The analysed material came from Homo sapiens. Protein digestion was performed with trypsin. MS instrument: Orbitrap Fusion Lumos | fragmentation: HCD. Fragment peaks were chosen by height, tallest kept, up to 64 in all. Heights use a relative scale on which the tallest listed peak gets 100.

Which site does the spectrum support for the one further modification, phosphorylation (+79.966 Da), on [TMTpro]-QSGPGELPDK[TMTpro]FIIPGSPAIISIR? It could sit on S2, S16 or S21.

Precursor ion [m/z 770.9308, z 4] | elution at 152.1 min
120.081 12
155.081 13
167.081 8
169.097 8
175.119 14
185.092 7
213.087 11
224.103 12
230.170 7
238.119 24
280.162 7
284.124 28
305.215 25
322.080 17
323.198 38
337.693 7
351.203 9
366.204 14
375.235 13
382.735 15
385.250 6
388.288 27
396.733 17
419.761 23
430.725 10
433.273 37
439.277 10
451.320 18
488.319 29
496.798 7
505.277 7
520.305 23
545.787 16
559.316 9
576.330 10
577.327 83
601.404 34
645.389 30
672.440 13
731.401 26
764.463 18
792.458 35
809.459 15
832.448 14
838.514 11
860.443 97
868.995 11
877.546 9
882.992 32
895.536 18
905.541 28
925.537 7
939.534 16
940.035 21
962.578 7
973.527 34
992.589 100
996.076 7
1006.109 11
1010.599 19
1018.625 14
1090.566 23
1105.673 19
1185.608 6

Looking at y4 at 488.319, y5 at 601.404 and y6 at 672.440, the match is with S16, not with S21. The ions b3 at 577.327, b6 at 860.443 and b7 at 973.527 fit S16 and not S2. The position is S16, as in [TMTpro]-QSGPGELPDK[TMTpro]FIIPGS[Phospho]PAIISIR.

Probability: 99%
Peaks accounted for:
- y1, 175.119
- y3, 375.235
- y4, 488.319
- y5, 601.404
- y6, 672.440
- y7^2, 385.250
- y10, 1090.566
- y10^2, 545.787
- b1, 433.273
- b2, 520.305
- b3, 577.327
- b5, 731.401
- b6, 860.443
- b7, 973.527
- b9, 1185.608
- b10^2, 809.459
- b11^2, 882.992
- b12^2, 939.534
- b13^2, 996.076
- y8-98, 838.514
- y8-98^2, 419.761
- y9-98, 895.536
- y10-98, 992.589
- y10-98^2, 496.798
- y11-98, 1105.673
- y14-17^2, 940.035
- b3-18, 559.316
- a6, 832.448
- int. GP, 155.081
- int. PA, 169.097
- int. PD-28, 185.092
- int. PD, 213.087
- int. PGE, 284.124
- int. PGS[Phospho], 322.080
- int. PDK[TMTpro], 645.389
- int. PDK[TMTpro]F, 792.458
- int. PDK[TMTpro]FI, 905.541
- int. PDK[TMTpro]FII, 1018.625
- immonium F, 120.081
- tag ion, 305.215